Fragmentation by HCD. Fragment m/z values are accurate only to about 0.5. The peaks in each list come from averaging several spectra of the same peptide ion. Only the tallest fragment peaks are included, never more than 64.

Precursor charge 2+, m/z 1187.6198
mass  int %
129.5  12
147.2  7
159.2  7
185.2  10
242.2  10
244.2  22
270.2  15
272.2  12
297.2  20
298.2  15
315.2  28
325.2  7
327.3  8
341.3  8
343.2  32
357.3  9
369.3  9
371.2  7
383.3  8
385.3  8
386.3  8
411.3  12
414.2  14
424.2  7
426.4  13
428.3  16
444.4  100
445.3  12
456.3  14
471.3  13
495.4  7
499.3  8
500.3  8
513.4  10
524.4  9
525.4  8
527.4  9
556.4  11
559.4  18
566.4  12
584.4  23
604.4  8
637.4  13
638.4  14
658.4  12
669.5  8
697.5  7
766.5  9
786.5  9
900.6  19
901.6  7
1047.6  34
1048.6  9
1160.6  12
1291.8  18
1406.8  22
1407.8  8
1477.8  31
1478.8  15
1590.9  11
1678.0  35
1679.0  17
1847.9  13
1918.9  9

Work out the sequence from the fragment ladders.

Taking the precursor at m/z 1187.6198 with its charge of 2+, we get a neutral mass of 2373.225 Da.

y-ion series, C-terminus onward, starting at 19.018 (water plus a proton):
y1 147.2: +128.2 = K/Q
y ion 444.4: +297.2 = a gap, not read here
y ion 559.4: +115.0 = D
y ion 658.4: +99.0 = V
y ion 786.5: +128.1 = K/Q
y ion 900.6: +114.1 = N
y ion 1047.6: +147.0 = F
y ion 1160.6: +113.0 = L/I
y ion 1291.8: +131.2 = M
y ion 1406.8: +115.0 = D
y ion 1477.8: +71.0 = A
y ion 1590.9: +113.1 = L/I
y ion 1678.0: +87.1 = S
y ion 1847.9: +169.9 = a gap that could be A + V, or G + L/I
From the last y ion up to MH+: 526.3 = a gap, not read here

b ladder, starting at 1.007 for a proton, read from the N-terminus:
b ion 244.2: +243.2 = a gap that could be D + K/Q, or E + N, or G + W, or R + S
b ion 343.2: +99.0 = V
b ion 456.3: +113.1 = L/I
b ion 527.4: +71.1 = A
b ion 584.4: +57.0 = G
b ion 697.5: +113.1 = L/I

So far the sequence reads <gap 243.2>VLAGLSLADMLFN(K/Q)VD<gap 297.2>(K/Q), with masses in place of the unread parts. L stands for leucine or isoleucine, which have the same mass.

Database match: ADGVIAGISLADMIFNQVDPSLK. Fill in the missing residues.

243.2 Da is ADG, whose residues add up to 243.086.
297.2 Da is PSL, whose residues add up to 297.169.
Peptide mass: 2373.225 Da (calculated).

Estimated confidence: 0.99
Annotation: 147.2 (y(1)) | 159.2 (a(2)) | 242.2 (y(2)-H2O) | 244.2 (b(3)) | 315.2 (a(4)) | 325.2 (b(4)-H2O) | 343.2 (b(4)) | 426.4 (y(4)-H2O) | 428.3 (a(5)) | 444.4 (y(4)) | 445.3 (y(4) 13C) | 456.3 (b(5)) | 499.3 (a(6)) | 527.4 (b(6)) | 556.4 (a(7)) | 559.4 (y(5)) | 566.4 (b(7)-H2O) | 584.4 (b(7)) | 637.4 (y(11)-H2O++) | 658.4 (y(6)) | 669.5 (a(8)) | 697.5 (b(8)) | 766.5 (b(9)-H2O) | 786.5 (y(7)) | 900.6 (y(8)) | 901.6 (y(8) 13C) | 1047.6 (y(9)) | 1048.6 (y(9) 13C) | 1160.6 (y(10)) | 1291.8 (y(11)) | 1406.8 (y(12)) | 1407.8 (y(12) 13C) | 1477.8 (y(13)) | 1478.8 (y(13) 13C) | 1590.9 (y(14)) | 1678.0 (y(15)) | 1679.0 (y(15) 13C) | 1847.9 (y(17))